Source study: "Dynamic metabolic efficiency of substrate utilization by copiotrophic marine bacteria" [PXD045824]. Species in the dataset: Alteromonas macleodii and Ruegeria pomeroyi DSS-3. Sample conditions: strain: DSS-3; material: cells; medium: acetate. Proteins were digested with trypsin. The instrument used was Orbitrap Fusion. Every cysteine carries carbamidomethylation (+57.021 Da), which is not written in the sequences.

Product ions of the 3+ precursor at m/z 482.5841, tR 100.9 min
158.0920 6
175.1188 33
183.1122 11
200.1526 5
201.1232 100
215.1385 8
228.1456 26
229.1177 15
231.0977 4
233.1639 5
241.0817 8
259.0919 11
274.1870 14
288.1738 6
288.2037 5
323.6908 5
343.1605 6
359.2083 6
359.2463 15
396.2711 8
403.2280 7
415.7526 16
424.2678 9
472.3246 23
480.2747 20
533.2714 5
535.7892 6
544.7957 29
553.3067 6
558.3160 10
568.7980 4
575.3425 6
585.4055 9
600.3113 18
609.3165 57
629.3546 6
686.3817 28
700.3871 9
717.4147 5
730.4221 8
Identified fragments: 158.0920 = y1-NH3; 175.1188 = y1; 201.1232 = a2; 229.1177 = b2; 231.0977 = int(EE-CO); 241.0817 = int(EE-H2O); 259.0919 = int(EE); 288.1738 = y4^2; 323.6908 = y5^2; 359.2083 = y6^2; 415.7526 = y7^2; 480.2747 = y8^2; 535.7892 = y9-H2O^2; 544.7957 = y9^2; 558.3160 = y4-NH3; 575.3425 = y4; 600.3113 = y10-H2O^2; 609.3165 = y10^2; 629.3546 = y5-NH3; 700.3871 = y6-NH3; 717.4147 = y6
Suggested sequence: DLEEEIAAPFRR (0.99)
Mods: none | Molecular formula: C63H100N18O21 | Calculated mass: 1444.7310 Da | Precursor mass error: -0.4 ppm | Explained intensity: 65% | Cleavages seen: 8 of 11 | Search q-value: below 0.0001 | Source protein: aspartate transaminase (aspC-3, Q5LRJ5) | Order taken from the database: D1-L2, P9-R11
Looks chimeric with: RAPVEVFHEALDNIKPSVEVR (5+, m/z 481.87): 228.1456 = b2; 274.1870 = y2; 403.2280 = y3; 424.2678 = b4; 553.3067 = b5; 686.3817 = y6